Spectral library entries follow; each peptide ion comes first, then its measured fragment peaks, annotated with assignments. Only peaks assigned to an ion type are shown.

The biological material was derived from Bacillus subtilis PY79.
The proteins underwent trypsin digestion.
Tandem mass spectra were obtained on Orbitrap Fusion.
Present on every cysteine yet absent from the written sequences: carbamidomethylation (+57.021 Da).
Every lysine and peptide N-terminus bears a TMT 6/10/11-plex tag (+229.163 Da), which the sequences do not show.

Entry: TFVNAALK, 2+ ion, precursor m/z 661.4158
{230.171, 100} [cleaved tag] {303.224, 23} [a1]
{331.219, 53} [b1] {376.277, 67} [y1]
{450.293, 22} [a2] {460.277, 7} [b2-H2O]
{478.288, 69} [b2] {489.361, 43} [y2]
{549.361, 22} [a3] {560.398, 43} [y3]
{577.356, 44} [b3] {631.436, 34} [y4]
{652.906, 7} [precursor-NH3++] {663.404, 7} [a4]
{691.399, 65} [b4] {728.453, 10} [y5-NH3]
{734.442, 16} [a5] {745.479, 59} [y5]
{762.437, 65} [b5] {805.478, 12} [a6]
{833.474, 70} [b6] {844.547, 31} [y6]
{946.557, 32} [b7] {991.615, 38} [y7]
Conf.: very high, 99%

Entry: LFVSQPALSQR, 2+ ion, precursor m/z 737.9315
{101.071, 3} [immonium Q] {120.081, 3} [immonium F]
{158.093, 3} [y1-NH3] {175.119, 18} [y1]
{230.171, 84} [cleaved tag] {282.182, 6} [internal-PAL]
{286.152, 6} [y2-NH3] {303.179, 3} [y2]
{315.260, 30} [a1] {343.255, 42} [b1]
{373.184, 6} [y3-NH3] {390.211, 5} [y3]
{462.236, 4} [internal-FVSQ] {462.329, 9} [a2]
{486.269, 3} [y4-NH3] {490.324, 39} [b2]
{497.273, 3} [internal-PALSQ] {503.295, 4} [y4]
{561.398, 6} [a3] {589.393, 24} [b3]
{654.360, 17} [y6-NH3] {658.414, 9} [b4-H2O]
{671.385, 28} [y6] {676.425, 18} [b4]
{776.489, 12} [a5] {782.417, 3} [y7-NH3]
{786.473, 11} [b5-H2O] {799.446, 6} [y7]
{804.483, 47} [b5] {886.476, 34} [y8]
{944.582, 4} [a7] {955.539, 3} [b7-NH3]
{972.574, 21} [b7] {985.544, 26} [y9]
{1085.658, 3} [b8] {1132.612, 55} [y10]
{1474.862, 100} [precursor]
Conf.: very high, 99%

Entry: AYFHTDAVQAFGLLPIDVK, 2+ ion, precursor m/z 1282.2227
{110.072, 10} [immonium H] {230.171, 67} [cleaved tag]
{239.115, 3} [internal-HT] {273.213, 15} [a1]
{276.135, 4} [internal-AFG] {285.135, 7} [internal-FH]
{301.208, 41} [b1] {326.172, 15} [internal-PID]
{354.142, 6} [internal-HTD] {376.277, 53} [y1]
{425.180, 4} [internal-HTDA] {436.277, 19} [a2]
{448.199, 3} [internal-YFH] {464.272, 71} [b2]
{475.346, 97} [y2] {583.346, 32} [a3]
{590.373, 31} [y3] {611.341, 67} [b3]
{703.458, 5} [y4] {720.406, 28} [a4]
{748.400, 45} [b4] {800.511, 99} [y5]
{821.453, 5} [a5] {831.439, 3} [b5-H2O]
{849.448, 13} [b5] {913.594, 14} [y6]
{946.462, 9} [b6-H2O] {964.475, 100} [b6]
{1007.518, 7} [a7] {1026.677, 3} [y7]
{1035.513, 78} [b7] {1083.699, 10} [y8]
{1106.585, 7} [a8] {1134.581, 35} [b8]
{1230.768, 8} [y9] {1244.632, 3} [b9-H2O]
{1262.640, 49} [b9] {1301.808, 3} [y10]
{1333.680, 26} [b10] {1480.737, 4} [b11]
{1537.765, 18} [b12] {1650.853, 4} [b13]
Conf.: very high, 99%

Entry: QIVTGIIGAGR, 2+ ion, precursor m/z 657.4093
{158.093, 3} [y1-NH3] {175.120, 6} [y1]
{215.115, 3} [y2-NH3] {230.171, 25} [cleaved tag]
{286.152, 1} [y3-NH3] {330.235, 8} [a1]
{343.174, 3} [y4-NH3] {358.231, 19} [b1]
{360.200, 2} [y4] {371.231, 1} [internal-IVTG]
{443.320, 3} [a2] {456.258, 2} [y5-NH3]
{471.315, 11} [b2] {473.286, 2} [y5]
{570.384, 7} [b3] {643.392, 4} [y7]
{671.431, 4} [b4] {728.454, 17} [b5]
{744.440, 10} [y8] {813.543, 4} [a6]
{841.538, 14} [b6] {843.508, 15} [y9]
{954.622, 4} [b7] {956.592, 19} [y10]
{1011.644, 3} [b8] {1313.816, 100} [precursor]
Conf.: very high, 99%